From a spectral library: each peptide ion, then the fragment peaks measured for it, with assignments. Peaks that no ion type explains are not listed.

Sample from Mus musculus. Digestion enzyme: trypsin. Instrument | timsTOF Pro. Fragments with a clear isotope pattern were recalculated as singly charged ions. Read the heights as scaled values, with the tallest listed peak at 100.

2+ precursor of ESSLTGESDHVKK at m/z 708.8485
peak(286.099, 6.9) "b3-H2O"
peak(304.109, 2.5) "b3"
peak(399.186, 3.4) "b4-H2O"
peak(500.750, 4.5) "y9(2+)"
peak(557.251, 5.4) "b6-H2O"
peak(557.305, 4.9) "y10(2+)"
peak(591.807, 9.9) "y11-H2O(2+)"
peak(626.356, 7.0) "y5"
peak(695.371, 3.1) "y6-H2O"
peak(699.849, 18.2) "parent-H2O(2+)"
peak(713.394, 9.6) "y6"
peak(842.433, 10.3) "y7"
peak(881.454, 2.3) "y8-H2O"
peak(899.457, 33.4) "y8"
peak(1000.507, 19.6) "y9"
peak(1025.428, 7.5) "b10-H2O"
peak(1043.427, 5.8) "b10"
peak(1113.594, 2.5) "y10"
peak(1287.652, 11.0) "y12"
peak(1416.692, 100.0) "parent"
Estimated confidence: 0.99